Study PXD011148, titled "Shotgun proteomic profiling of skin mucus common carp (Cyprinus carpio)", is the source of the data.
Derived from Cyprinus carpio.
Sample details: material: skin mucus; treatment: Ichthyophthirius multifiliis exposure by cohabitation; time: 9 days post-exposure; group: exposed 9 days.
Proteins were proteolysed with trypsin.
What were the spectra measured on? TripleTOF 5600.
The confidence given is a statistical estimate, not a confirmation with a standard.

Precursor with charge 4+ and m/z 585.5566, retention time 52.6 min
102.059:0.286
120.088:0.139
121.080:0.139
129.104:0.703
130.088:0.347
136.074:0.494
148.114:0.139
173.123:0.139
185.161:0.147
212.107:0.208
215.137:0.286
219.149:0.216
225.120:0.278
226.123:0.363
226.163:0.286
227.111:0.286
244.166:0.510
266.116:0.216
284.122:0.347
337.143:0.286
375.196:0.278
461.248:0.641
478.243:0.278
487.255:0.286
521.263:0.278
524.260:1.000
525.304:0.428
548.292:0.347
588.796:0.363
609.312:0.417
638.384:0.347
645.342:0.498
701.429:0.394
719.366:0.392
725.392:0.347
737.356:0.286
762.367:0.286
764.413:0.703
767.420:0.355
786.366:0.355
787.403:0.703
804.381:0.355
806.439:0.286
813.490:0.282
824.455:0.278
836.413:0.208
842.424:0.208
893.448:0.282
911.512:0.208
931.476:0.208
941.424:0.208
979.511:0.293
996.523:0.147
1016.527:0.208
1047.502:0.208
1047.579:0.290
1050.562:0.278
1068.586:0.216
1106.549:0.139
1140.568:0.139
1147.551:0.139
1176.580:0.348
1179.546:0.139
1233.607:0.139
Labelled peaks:
y2	244.17
y7	764.41
y8	893.45
y10^2	524.26
y11	1176.58
y11^2	588.80
y12^2	645.34
b5	525.30
b6	638.38
b7	767.42
b8	824.46
b9^2	461.25
b10	1050.56
y1-18	129.10
y1-17	130.09
b8-18	806.44
b17-18^2	836.41
int EGP	284.12
What it could be:
* APKVEIEGPEIEGPEGGFKMPK, probability 0.99
Calculated monoisotopic mass: 2338.1879 Da | Precursor error: +4.0 ppm | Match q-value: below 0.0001 | Measured neutral mass: 2338.197 Da | Order not fixed by the main ion series: A1-E5, G13-P14, G16-M20, P21-K22